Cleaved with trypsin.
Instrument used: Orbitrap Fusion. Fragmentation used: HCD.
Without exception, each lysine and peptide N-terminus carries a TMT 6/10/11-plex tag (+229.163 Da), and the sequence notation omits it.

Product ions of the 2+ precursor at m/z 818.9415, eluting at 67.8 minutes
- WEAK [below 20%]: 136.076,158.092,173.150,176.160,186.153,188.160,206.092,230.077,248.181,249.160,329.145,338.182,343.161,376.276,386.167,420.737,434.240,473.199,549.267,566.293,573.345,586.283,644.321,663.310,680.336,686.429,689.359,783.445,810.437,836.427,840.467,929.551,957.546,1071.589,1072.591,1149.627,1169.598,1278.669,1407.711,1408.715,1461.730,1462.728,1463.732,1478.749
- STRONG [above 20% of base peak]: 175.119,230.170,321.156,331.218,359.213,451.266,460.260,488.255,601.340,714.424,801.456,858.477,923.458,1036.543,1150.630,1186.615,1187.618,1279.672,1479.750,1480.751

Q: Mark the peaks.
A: 175.12 is y1 +R; 338.18 is y2 +Y; 451.27 is y3 +I; 566.29 is y4 +D; 680.34 is y5 +N; 836.43 is y7 +GV; 923.46 is y8 +S; 1036.54 is y9 +I; 1149.63 is y10 +I; 1278.67 is y11 +E; 359.21 is b1 +E; 488.26 is b2 +E; 601.34 is b3 +I; 714.42 is b4 +I; 801.46 is b5 +S; 858.48 is b6 +G; 957.55 is b7 +V; 1071.59 is b8 +N; 1186.62 is b9 +D; 158.09 is y1-NH3; 321.16 is y2-NH3; 434.24 is y3-NH3; 549.27 is y4-NH3; 663.31 is y5-NH3; 783.45 is b5-H2O; 840.47 is b6-H2O; 1169.60 is b9-NH3; 331.22 is a1; 460.26 is a2; 573.35 is a3; 686.43 is a4; 929.55 is a7; 230.08 is int(ND); 329.15 is int(VND); 343.16 is int(NDI); 386.17 is int(GVND); 136.08 is imm. Y; 230.17 is cleaved tag; 1072.59 is b8 isotope; 1150.63 is y10 isotope; 1187.62 is b9 isotope; 1279.67 is y11 isotope

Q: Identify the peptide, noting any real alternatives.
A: EEIISGVNDIYR
ID confidence: almost certain
Competing matches: none found

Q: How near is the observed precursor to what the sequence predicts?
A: Since the calculated m/z is 818.9408, the error works out to +0.8 ppm.

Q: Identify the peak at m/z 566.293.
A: The signal at m/z 566.293 corresponds to y4, namely the last 4 residues (DIYR), charge 1+.

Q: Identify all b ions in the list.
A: b1, b2, b3, b4, b5, b6, b7, b8 and b9.

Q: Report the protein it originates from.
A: Myosin heavy chain 95F (jar, Q01989), residues 860 to 871.